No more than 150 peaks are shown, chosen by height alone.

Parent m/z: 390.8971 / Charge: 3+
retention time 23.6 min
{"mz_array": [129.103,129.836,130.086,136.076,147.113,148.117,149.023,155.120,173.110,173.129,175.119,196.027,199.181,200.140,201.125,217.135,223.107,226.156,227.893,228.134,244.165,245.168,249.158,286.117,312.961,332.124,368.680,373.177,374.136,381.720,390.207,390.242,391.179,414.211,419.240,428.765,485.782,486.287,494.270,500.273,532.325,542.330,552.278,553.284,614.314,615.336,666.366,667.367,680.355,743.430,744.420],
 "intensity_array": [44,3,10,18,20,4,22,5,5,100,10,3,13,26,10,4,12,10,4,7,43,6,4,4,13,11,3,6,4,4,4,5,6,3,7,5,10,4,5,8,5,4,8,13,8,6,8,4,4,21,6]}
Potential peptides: {"SLNIKEEIPK": "very high"}
PTMs: none
Calculated monoisotopic mass: 1169.6656 Da
Intensity explained: 59%
Bond coverage: 7 of 9
Precursor neutral mass: 1169.669 Da
Order taken from the database: E6-I8
Peak identities: 147.11 [y1+] | 244.17 [y2+] | 615.34 [y5+] | 743.43 [y6+] | 428.77 [y7++] | 485.78 [y8++] | 542.33 [y9++] | 201.13 [b2+] | 129.10 [y1-H2O+] | 130.09 [y1-NH3+] | 226.16 [y2-H2O+] | 173.13 [a2+] | 200.14 [int LN-CO] | 228.13 [int LN] | 500.27 [int IKEE] | 148.12 [y1+ M+1] | 245.17 [y2+ M+1] | 486.29 [y8++ M+1]

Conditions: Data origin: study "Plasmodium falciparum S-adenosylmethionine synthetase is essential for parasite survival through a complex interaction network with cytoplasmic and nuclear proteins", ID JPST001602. Recorded for this sample: organism: Plasmodium falciparum; strain: NF54; extract: streptavidin pull-down of biotinylated proteins; method: nanoLC-MS/MS Orbitrap Exploris 480 DDA positive mode. For digestion, trypsin was used. Ions fragmented via HCD.